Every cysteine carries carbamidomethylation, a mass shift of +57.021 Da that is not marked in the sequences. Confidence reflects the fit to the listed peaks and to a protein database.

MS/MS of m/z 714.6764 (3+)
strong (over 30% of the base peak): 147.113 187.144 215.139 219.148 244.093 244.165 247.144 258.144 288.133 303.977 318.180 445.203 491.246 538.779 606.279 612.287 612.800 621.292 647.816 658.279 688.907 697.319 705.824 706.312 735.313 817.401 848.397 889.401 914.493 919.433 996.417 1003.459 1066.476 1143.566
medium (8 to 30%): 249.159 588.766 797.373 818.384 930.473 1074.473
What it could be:
#1 TLSHHASTLQM(+15.99)ALEDSEQK, fairly confident, 90%
Molecular formula: C88H144N26O34S
Mass error: +0.7 ppm
Share of listed intensity explained: 41%
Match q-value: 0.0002
Measured neutral mass: 2141.007 Da
Order not fixed by the main ion series: T1-L2, S3-Q10, S16-Q18
Annotation: y_1+ at 147.113 | a_2+ at 187.144 | b_2+ at 215.139 | y_2-NH3+ at 258.144 | y_4+ at 491.246 | b_10++ at 538.779 | y_10-H2O++ at 588.766 | y_5+ at 606.279 | b_11++ at 612.287 | b_12++ at 647.816 | y_6+ at 735.313 | b_8-H2O+ at 817.401 | y_7+ at 848.397 | y_8+ at 919.433 | b_9-H2O+ at 930.473 | y_9+ at 1066.476

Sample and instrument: Derived from Bos taurus. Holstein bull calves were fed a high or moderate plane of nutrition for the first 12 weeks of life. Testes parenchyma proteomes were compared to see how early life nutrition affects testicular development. Recorded for this sample: material: testes parenchyma. Digestion protease: trypsin. Acquisition: HCD on Q Exactive.